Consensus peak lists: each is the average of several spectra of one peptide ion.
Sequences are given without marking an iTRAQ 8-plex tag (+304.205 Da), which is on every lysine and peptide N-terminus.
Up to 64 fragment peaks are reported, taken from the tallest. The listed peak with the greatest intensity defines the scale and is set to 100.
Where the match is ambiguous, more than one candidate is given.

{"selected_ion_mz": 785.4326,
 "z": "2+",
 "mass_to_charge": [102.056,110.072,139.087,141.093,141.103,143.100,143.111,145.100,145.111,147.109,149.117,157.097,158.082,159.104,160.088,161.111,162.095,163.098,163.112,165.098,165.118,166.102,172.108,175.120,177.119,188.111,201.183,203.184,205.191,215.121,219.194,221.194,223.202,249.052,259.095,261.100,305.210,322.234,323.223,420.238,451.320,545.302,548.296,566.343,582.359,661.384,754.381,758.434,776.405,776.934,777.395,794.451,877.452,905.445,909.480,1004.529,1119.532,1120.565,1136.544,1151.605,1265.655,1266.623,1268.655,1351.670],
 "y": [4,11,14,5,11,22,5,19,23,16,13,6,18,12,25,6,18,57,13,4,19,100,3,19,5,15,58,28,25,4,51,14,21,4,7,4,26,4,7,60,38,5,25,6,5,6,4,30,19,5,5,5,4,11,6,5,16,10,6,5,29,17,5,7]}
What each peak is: {"immonium E": 102.056, "whole tag": 305.210, "b1": 420.238, "y1": 451.320, "b2": 548.296, "y2": 566.343, "b3": 661.384, "b4": 776.405, "b4 iso1": 777.395, "y4": 794.451, "a5": 877.452, "b5": 905.445, "y5": 909.480, "b6": 1004.529, "b7": 1119.532}
ID: DQIDEVDK [99%]
Modified residues: only the fixed ones; Molecular formula: C53[13C]14H112N16[15N]2O24; Share of listed intensity explained: 22%; Protein match: T-protein (tyrA, P07023); Location: 10-17

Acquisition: Origin (species): Escherichia coli. The peptide ions were fragmented by HCD.